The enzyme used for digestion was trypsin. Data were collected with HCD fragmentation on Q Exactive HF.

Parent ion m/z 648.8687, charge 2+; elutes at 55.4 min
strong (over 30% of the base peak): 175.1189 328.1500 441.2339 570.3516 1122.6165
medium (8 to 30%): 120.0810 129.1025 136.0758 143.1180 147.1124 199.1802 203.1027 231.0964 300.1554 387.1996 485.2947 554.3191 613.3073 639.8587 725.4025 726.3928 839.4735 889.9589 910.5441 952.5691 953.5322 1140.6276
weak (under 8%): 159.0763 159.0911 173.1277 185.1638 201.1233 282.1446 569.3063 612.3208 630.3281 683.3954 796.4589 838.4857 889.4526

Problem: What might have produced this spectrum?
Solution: [Formyl]-EGLLLLSRPDR [90%]

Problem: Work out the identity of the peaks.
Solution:
175.1189: y1
387.1996: y3
630.3281: y5
485.2947: y8 2+
570.3516: y10 2+
328.1500: b3
441.2339: b4
554.3191: b5
910.5441: b8
1122.6165: b10
612.3208: y5-H2O
613.3073: y5-NH3
725.4025: y6-H2O
726.3928: y6-NH3
838.4857: y7-H2O
839.4735: y7-NH3
952.5691: y8-NH3
300.1554: a3
639.8587: precursor-H2O 2+
173.1277: internal-LS-CO
201.1233: internal-LS

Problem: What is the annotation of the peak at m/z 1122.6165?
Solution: That's b10 at m/z 1122.6165, in other words the first 10 residues (EGLLLLSRPD), charge 1+.